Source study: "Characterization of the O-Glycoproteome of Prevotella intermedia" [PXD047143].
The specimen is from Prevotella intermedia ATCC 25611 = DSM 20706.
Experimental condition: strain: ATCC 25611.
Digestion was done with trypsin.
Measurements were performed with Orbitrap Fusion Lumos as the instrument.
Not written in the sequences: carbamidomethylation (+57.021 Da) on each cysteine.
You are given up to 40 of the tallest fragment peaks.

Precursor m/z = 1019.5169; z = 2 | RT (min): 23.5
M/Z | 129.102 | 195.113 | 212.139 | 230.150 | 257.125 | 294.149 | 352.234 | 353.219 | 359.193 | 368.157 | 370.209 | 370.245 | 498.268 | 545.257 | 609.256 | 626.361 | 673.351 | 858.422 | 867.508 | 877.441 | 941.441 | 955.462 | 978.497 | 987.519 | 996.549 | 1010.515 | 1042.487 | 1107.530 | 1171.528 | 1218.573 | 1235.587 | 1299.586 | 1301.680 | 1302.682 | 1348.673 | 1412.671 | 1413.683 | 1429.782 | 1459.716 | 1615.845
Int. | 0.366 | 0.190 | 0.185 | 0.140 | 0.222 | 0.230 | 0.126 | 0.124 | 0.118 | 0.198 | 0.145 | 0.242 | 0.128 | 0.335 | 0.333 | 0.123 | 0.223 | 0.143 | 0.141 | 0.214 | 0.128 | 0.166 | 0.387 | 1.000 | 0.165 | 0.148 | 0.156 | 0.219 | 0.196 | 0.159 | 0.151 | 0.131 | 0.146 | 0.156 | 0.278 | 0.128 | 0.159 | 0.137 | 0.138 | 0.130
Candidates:
#1 KLQQQLQETGFKGEEM(+15.99)K (99%)
Mods: oxidation on M16; Calculated mass: 2037.0201 Da; Precursor error: -0.4 ppm; Precursor neutral mass: 2037.019 Da; Residues the ladder does not order: L2-Q3, G10-F11, G13-E14, M16-K17
Matched peaks: [(129.10, "y1-H2O"), (230.15, "y2-CH4SO"), (294.15, "y2"), (352.23, "b3-H2O"), (353.22, "b3-NH3"), (359.19, "y3-CH4SO"), (370.21, "internal LQQ"), (370.25, "b3"), (498.27, "internal LQQQ"), (545.26, "y5-CH4SO"), (609.26, "y5"), (626.36, "b5"), (673.35, "y6-CH4SO"), (867.51, "b7"), (877.44, "y8-CH4SO"), (941.44, "y8"), (955.46, "y16(2+)"), (987.52, "precursor-CH4SO(2+)"), (996.55, "b8"), (1010.52, "precursor-H2O(2+)"), (1042.49, "y9"), (1107.53, "y10-CH4SO"), (1171.53, "y10"), (1235.59, "y11-CH4SO"), (1299.59, "y11"), (1301.68, "b11"), (1302.68, "b11 isotope"), (1348.67, "y12-CH4SO"), (1412.67, "y12"), (1413.68, "y12 isotope"), (1429.78, "b12"), (1615.85, "b14")]